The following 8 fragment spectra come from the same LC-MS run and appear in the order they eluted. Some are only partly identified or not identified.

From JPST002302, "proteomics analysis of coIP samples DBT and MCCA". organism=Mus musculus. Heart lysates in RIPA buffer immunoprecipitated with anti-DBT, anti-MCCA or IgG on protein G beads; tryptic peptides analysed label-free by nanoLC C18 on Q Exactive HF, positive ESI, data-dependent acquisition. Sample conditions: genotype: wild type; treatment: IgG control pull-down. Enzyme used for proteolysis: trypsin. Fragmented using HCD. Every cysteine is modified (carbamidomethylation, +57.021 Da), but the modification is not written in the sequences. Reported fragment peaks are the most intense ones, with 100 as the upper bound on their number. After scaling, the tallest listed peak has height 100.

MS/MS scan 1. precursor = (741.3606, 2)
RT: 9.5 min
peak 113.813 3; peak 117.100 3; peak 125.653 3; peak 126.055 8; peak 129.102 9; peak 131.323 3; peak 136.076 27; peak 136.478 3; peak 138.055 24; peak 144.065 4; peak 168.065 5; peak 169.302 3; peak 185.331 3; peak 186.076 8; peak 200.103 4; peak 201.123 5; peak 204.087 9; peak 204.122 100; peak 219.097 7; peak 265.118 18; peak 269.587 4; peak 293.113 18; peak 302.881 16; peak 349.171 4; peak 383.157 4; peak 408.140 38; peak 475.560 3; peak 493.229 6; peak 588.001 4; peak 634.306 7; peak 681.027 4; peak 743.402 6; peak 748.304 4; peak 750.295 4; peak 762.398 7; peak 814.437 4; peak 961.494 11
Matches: unidentified

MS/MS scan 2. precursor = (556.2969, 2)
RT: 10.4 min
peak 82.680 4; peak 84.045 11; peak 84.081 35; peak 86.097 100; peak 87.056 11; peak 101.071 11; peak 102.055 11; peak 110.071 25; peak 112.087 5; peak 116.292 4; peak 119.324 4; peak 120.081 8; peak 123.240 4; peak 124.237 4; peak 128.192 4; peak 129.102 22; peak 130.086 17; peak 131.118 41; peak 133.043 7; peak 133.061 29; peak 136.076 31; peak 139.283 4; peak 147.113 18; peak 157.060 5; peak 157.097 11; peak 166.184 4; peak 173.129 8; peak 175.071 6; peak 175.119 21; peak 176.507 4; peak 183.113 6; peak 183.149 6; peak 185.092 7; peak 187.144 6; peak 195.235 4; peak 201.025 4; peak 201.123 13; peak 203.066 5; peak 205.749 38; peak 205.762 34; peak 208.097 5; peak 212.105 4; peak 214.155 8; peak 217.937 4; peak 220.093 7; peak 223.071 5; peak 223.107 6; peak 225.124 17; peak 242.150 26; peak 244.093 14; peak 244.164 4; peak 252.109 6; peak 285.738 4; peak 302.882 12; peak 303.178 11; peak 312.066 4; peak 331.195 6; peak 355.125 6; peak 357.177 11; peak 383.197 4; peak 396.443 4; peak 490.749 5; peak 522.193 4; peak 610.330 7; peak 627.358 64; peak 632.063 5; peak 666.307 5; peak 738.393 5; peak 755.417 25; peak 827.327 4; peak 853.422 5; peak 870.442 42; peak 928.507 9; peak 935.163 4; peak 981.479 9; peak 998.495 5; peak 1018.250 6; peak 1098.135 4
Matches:
- LQDQPNIQR (prob. 95%)
Ion assignments:
| m/z | ion |
|---|---|
| 86.097 | Imm-L/I |
| 627.358 | y5 |
| 870.442 | y7 |
| 242.150 | b2 |
| 755.417 | y6 |
| 175.119 | y1 |
| 225.124 | b2-NH3 |
| 101.071 | Imm-Q |
| 303.178 | y2 |
| 87.056 | Imm-N |
| 357.177 | b3 |
| 84.045 | Imm-Q-NH3 |
| 981.479 | y8-NH3 |
| 214.155 | a2 |
| 610.330 | y5-NH3 |
| 490.749 | y8-H2O++ |
| 112.087 | Imm-R-NH3 |
| 998.495 | y8 |
| 738.393 | y6-NH3 |
| 853.422 | y7-NH3 |

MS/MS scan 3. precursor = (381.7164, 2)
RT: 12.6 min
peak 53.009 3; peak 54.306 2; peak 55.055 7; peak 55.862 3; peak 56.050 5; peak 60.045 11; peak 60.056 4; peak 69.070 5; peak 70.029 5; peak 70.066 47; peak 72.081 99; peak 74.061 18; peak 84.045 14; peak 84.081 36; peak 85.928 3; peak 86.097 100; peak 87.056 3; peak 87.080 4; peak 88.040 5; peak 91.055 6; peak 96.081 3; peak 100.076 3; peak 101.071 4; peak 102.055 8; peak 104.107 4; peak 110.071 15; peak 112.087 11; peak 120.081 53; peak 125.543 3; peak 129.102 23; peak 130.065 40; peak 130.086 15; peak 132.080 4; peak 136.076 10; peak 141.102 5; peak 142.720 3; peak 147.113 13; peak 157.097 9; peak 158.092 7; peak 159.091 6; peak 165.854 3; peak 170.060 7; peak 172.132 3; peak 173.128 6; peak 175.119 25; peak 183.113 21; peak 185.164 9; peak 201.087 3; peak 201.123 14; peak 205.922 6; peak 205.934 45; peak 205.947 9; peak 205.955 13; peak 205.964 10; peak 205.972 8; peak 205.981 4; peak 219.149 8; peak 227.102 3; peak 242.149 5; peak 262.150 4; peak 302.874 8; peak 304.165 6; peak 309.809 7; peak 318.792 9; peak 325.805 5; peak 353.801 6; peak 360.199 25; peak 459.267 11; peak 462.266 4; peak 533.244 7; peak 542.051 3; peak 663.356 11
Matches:
- VGFVGAGR (prob. 65%)
- none of these (prob. 35%)
Ion assignments:
| m/z | ion |
|---|---|
| 72.081 | Imm-V |
| 120.081 | Imm-F |
| 360.199 | y4 |
| 175.119 | y1 |
| 129.102 | a2 |
| 663.356 | y7 |
| 459.267 | y5 |
| 112.087 | Imm-R-NH3 |
| 157.097 | b2 |
| 158.092 | y1-NH3 |
| 304.165 | b3 |

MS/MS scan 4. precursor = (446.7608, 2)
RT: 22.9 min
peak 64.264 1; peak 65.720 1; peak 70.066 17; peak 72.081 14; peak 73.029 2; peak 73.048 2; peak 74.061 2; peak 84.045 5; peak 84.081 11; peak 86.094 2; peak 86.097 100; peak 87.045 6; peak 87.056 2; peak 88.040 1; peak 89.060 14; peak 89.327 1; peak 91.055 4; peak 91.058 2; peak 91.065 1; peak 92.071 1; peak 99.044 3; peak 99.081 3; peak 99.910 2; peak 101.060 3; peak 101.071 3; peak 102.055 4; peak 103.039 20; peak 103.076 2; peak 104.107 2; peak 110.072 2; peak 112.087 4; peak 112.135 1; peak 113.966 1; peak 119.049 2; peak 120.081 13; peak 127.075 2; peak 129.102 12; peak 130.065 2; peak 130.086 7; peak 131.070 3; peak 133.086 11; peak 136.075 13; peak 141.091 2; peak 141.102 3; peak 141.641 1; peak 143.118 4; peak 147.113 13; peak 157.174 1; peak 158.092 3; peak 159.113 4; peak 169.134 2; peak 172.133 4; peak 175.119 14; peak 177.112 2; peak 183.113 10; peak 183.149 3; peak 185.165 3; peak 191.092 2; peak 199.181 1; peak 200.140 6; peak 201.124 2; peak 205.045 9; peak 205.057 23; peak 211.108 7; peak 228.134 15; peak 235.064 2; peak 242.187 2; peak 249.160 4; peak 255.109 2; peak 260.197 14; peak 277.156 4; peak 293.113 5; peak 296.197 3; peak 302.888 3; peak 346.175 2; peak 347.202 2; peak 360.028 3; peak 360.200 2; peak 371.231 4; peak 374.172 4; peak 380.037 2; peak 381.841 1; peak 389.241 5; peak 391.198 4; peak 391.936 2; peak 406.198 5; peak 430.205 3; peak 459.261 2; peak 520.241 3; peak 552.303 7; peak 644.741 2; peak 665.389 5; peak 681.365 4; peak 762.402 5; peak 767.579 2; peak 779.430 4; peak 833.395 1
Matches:
- LNLYELK (prob. 95%)
Ion assignments:
| m/z | ion |
|---|---|
| 86.097 | Imm-L/I |
| 228.134 | b2 |
| 260.197 | y2 |
| 136.075 | Imm-Y |
| 147.113 | y1 |
| 129.102 | y1-H2O |
| 84.081 | Imm-K-NH3 |
| 552.303 | y4 |
| 211.108 | b2-NH3 |
| 130.086 | y1-NH3 |
| 200.140 | a2 |
| 406.198 | int LYE |
| 389.241 | y3 |
| 762.402 | y6-NH3 |
| 84.045 | Imm-E-H2O |
| 665.389 | y5 |
| 371.231 | y3-H2O |
| 391.198 | int NLY |
| 779.430 | y6 |
| 102.055 | Imm-E |
| 520.241 | int NLYE |
| 87.056 | Imm-N |
| 242.187 | y2-H2O |

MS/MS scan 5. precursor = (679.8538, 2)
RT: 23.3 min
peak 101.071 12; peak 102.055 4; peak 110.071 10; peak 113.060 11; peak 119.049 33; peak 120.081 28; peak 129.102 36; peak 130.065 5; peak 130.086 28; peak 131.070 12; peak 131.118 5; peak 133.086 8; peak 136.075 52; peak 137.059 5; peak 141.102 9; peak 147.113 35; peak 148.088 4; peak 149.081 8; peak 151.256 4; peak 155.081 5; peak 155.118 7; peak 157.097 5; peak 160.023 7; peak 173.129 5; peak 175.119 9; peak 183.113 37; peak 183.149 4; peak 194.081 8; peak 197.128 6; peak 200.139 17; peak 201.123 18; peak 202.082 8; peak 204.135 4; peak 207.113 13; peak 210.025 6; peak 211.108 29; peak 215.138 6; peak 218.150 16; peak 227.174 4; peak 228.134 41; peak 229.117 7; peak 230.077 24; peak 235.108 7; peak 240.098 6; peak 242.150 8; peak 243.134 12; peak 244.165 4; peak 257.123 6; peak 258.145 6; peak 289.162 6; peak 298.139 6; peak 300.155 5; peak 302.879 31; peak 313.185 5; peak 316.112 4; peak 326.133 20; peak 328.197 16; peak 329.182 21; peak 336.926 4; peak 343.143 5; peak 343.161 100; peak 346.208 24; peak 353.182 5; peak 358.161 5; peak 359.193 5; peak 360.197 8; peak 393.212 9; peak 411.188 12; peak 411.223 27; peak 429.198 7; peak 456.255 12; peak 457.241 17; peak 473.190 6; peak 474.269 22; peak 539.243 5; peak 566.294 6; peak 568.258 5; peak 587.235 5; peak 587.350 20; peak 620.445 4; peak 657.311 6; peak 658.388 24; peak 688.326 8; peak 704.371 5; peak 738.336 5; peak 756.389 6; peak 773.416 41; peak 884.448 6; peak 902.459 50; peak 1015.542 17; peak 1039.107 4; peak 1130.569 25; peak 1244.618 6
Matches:
- LNDLEDALQQAK selected as M+1 (prob. 90%)
Ion assignments:
| m/z | ion |
|---|---|
| 343.161 | b3 |
| 902.459 | y8 |
| 773.416 | y7 |
| 228.134 | b2 |
| 129.102 | y1-H2O |
| 147.113 | y1 |
| 211.108 | b2-NH3 |
| 130.086 | y1-NH3 |
| 1130.569 | y10 |
| 658.388 | y6 |
| 346.208 | y3 |
| 230.077 | int ND |
| 474.269 | y4 |
| 329.182 | y3-NH3 |
| 326.133 | b3-NH3 |
| 587.350 | y5 |
| 201.123 | y2-NH3 |
| 200.139 | a2 |
| 1015.542 | y9 |
| 457.241 | y4-NH3 |
| 218.150 | y2 |
| 328.197 | y3-H2O |
| 101.071 | Imm-Q |
| 243.134 | int LE |
| 456.255 | y4-H2O |
| 202.082 | int ND-CO |
| 242.150 | int LQ |
| 229.117 | int DL |
| 429.198 | int LEDA |
| 257.123 | int QQ |
| 473.190 | int DLED |
| 215.138 | int LE-CO |
| 756.389 | y7-NH3 |
| 1244.618 | y11 |
| 568.258 | b5-NH3 |
| 313.185 | int ALQ |
| 300.155 | int DAL |
| 358.161 | int DLE |
| 316.112 | int EDA |
| 102.055 | Imm-E |

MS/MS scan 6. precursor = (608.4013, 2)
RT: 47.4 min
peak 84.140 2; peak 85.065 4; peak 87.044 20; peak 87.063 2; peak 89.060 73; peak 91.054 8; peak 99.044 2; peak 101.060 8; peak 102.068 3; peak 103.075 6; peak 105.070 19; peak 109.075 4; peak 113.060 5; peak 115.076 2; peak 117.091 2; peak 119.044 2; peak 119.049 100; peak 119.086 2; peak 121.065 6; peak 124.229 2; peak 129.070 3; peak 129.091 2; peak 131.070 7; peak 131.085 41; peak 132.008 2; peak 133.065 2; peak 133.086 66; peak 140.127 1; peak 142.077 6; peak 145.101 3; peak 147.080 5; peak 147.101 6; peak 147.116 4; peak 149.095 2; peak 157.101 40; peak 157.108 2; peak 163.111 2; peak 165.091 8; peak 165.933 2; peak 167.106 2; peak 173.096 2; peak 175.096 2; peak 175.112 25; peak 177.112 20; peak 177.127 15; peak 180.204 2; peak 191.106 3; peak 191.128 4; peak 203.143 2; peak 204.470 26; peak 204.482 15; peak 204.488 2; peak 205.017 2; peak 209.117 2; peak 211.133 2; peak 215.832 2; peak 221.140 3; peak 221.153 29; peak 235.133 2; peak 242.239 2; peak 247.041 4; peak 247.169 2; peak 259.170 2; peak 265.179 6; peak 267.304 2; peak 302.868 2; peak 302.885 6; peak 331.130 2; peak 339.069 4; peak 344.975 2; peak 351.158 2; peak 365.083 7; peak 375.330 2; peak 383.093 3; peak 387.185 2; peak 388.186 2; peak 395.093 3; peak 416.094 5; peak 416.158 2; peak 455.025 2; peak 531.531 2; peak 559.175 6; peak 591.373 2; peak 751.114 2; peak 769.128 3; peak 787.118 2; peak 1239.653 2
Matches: not identified

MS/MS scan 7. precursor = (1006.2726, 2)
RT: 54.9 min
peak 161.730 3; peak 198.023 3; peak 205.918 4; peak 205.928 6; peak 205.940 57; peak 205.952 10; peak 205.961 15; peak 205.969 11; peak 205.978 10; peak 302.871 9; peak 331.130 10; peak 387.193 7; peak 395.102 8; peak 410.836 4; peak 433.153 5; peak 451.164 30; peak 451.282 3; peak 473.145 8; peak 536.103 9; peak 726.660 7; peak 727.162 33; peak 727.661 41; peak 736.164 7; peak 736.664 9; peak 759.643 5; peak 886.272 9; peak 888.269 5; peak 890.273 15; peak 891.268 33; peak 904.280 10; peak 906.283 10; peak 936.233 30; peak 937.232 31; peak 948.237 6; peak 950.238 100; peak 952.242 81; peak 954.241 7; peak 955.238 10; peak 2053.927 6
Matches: not identified

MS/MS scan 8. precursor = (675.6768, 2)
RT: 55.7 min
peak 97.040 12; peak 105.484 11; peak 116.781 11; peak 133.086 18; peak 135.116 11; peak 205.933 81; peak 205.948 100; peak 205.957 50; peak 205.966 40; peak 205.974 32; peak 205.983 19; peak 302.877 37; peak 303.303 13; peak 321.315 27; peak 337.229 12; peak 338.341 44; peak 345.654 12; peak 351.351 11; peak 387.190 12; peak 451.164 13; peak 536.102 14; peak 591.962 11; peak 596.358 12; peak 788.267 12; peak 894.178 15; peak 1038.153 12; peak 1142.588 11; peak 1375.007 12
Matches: no confident match